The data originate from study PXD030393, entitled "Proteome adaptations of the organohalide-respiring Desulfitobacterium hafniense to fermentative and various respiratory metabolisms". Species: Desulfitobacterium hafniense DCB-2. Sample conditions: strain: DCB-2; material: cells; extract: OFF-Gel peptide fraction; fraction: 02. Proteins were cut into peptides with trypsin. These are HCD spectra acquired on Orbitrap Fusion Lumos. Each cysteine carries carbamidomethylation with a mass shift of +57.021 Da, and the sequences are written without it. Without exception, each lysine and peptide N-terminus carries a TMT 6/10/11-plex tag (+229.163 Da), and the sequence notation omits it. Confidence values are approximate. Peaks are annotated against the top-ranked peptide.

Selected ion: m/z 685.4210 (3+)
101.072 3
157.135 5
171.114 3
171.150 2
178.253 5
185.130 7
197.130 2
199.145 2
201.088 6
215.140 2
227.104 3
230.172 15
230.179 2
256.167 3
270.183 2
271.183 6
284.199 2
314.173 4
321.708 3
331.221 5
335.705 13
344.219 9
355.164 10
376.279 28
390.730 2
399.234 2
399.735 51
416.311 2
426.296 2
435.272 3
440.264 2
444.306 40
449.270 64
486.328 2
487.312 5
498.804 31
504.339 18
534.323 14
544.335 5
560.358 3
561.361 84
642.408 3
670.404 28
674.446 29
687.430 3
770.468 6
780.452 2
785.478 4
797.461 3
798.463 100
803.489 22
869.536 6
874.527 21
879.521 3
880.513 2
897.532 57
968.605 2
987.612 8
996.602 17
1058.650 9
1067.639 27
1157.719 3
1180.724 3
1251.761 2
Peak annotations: y1 at 376.279, y2 at 504.339, y3 at 561.361, y4 at 674.446, y5 at 803.489, y6 at 874.527, y7 at 987.612, y8 at 1058.650, y9 at 1157.719, b1 at 331.221, b2 at 444.306, b4 at 670.404, b5 at 798.463, b6 at 897.532, b7 at 996.602, b8 at 1067.639, b9 at 1180.724, b10 at 1251.761, y2-H2O at 486.328, y2-NH3 at 487.312, y3-NH3 at 544.335, y5-H2O at 785.478, y13-NH3^2+ at 797.461, b2-H2O at 426.296, b5-H2O at 780.452, b6-H2O at 879.521, b6-NH3 at 880.513, a2 at 416.311, a4 at 642.408, a5 at 770.468, a6 at 869.536, a7 at 968.605, int. AL-CO at 157.135, int. VA at 171.114, int. VV-CO at 171.150, int. AL at 185.130, int. VV at 199.145, int. AE at 201.088, int. PE at 227.104, int. ALA at 256.167, int. VVA at 270.183, int. VAL at 284.199, int. LAE at 314.173, int. PEQ at 355.164, imm(Q) at 101.072, whole tag at 230.172
Proposed peptide: TLPEQVVALAELGQK, probability 99%
Modified residues: only the fixed ones | Monoisotopic mass: 2053.2189 Da | Bond coverage: 13 of 14